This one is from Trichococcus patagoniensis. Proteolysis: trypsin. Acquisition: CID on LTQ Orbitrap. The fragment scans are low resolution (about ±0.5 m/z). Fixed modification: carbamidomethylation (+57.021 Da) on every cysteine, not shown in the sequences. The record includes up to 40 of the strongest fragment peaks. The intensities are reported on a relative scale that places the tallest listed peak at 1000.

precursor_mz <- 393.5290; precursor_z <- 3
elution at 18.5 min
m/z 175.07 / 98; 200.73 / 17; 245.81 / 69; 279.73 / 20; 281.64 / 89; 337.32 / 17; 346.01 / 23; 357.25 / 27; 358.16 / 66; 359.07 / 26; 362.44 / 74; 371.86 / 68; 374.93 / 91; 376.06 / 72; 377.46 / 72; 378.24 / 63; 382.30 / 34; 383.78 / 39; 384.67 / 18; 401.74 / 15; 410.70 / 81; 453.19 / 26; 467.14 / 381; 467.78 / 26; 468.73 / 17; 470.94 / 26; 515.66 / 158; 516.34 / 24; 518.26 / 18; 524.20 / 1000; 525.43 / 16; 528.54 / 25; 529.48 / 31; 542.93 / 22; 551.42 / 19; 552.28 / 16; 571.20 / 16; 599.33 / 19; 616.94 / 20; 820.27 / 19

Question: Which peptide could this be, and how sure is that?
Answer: MNLEEMKQR
Estimated probability: 99%

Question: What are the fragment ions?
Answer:
- y_1, 175.07
- y_4++, 281.64
- y_5++, 346.01
- y_6, 820.27
- y_6++, 410.70
- y_7++, 467.14
- y_8++, 524.20
- b_2, 245.81
- b_6++, 374.93
- y_8-NH3++ or y_8-H2O++, 515.66